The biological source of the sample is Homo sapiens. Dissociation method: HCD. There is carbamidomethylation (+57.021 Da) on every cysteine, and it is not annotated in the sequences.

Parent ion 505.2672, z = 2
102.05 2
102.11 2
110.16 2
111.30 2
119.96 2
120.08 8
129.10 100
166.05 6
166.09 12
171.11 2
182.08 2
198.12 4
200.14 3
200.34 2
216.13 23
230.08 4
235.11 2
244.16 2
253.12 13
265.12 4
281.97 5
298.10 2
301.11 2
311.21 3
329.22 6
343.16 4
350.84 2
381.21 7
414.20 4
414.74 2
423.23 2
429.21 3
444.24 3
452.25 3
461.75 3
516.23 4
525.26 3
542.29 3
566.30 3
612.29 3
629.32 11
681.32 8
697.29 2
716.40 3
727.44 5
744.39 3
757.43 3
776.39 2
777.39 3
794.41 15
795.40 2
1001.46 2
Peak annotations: 120.08 -> imm. F, 166.09 -> y1, 198.12 -> b2-H2O, 200.14 -> internal AK, 216.13 -> b2, 230.08 -> internal DN, 235.11 -> y2-H2O, 253.12 -> y2, 301.11 -> internal DNA, 311.21 -> b3-H2O, 329.22 -> b3, 343.16 -> internal IDN, 381.21 -> y3, 414.20 -> internal IDNA, 429.21 -> internal DNAK, 444.24 -> b4, 452.25 -> y4, 461.75 -> y8 2+, 566.30 -> y5, 612.29 -> b6-NH3, 629.32 -> b6, 681.32 -> y6, 757.43 -> b7, 776.39 -> y7-H2O, 794.41 -> y7
Suggested sequence: SKIDNAKSF (very strong)
Modifications: none
Molecular formula: C44H72N12O15
Precursor mass error: -4.1 ppm
Cleavages seen: 8 of 8
From protein: Cytoplasmic dynein 1 heavy chain 1 (DYNC1H1, Q14204)
Species: Homo sapiens
Residues whose order the peaks leave open: none